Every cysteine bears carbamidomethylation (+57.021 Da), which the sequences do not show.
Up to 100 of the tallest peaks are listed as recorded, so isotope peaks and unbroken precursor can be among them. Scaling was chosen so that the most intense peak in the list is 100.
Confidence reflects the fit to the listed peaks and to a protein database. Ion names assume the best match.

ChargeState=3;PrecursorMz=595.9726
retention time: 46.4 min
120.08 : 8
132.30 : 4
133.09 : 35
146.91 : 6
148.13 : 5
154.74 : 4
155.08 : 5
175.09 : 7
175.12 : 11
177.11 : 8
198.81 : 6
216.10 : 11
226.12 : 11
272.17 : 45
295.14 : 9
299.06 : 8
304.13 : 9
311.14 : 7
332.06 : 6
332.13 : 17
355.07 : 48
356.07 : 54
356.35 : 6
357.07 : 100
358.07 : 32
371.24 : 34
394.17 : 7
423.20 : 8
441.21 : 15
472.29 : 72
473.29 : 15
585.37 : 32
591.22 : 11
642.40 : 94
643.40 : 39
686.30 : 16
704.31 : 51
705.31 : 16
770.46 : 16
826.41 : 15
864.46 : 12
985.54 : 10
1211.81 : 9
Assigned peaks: {"175.12": "y1 +R", "272.17": "y2 +P", "371.24": "y3 +V", "472.29": "y4 +T", "585.37": "y5 +L", "642.40": "y6 +G", "770.46": "y7 +Q", "985.54": "y10 +GAS", "591.22": "b4", "704.31": "b5 +L", "686.30": "b5-H2O", "155.08": "PG internal", "216.10": "SQ internal", "226.12": "PGA internal", "441.21": "PGASQ internal", "473.29": "y4 13C", "643.40": "y6 13C", "705.31": "b5 13C"}
Proposed peptide: WEM[Oxidation]QLPGASQGLTVPR
Reliability: highly likely
Other contenders: W[Oxidation]EMQLPGASQGLTVPR (less likely)
Localization is not certain.
Mods: oxidation on M3 | Elemental formula: C78H124N22O24S | Calculated mass: 1784.8880 Da | Precursor error: +4.5 ppm | Bond coverage: 10 of 15 | Organism: Homo sapiens | Precursor neutral mass: 1784.896 Da

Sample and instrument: The biological material was derived from Homo sapiens. The digesting enzyme was trypsin. Fragmented by HCD.